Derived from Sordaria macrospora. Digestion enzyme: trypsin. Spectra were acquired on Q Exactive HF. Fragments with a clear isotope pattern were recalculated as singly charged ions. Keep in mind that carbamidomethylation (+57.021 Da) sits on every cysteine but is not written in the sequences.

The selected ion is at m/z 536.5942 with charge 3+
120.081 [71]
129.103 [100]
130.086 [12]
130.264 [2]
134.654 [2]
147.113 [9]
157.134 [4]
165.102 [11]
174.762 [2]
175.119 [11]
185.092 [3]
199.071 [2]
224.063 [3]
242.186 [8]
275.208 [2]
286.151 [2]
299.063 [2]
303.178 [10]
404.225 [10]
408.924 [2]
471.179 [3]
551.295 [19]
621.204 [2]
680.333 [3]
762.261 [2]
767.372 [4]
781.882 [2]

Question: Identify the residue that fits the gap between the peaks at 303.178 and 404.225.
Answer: Difference 101.047, in line with threonine (T) (residue mass 101.048).

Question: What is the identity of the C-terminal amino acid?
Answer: R, that is, arginine.

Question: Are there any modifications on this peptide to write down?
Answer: No, nothing to report.

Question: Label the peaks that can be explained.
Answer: 175.119 y1, 303.178 y2, 404.225 y3, 551.295 y4, 680.333 y5, 767.372 y6, 242.186 b2, 286.151 y2-NH3, 185.092 internal PS, 120.081 Imm-F

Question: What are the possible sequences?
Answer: LKPSNGDESEFTQR
Reliability: very strong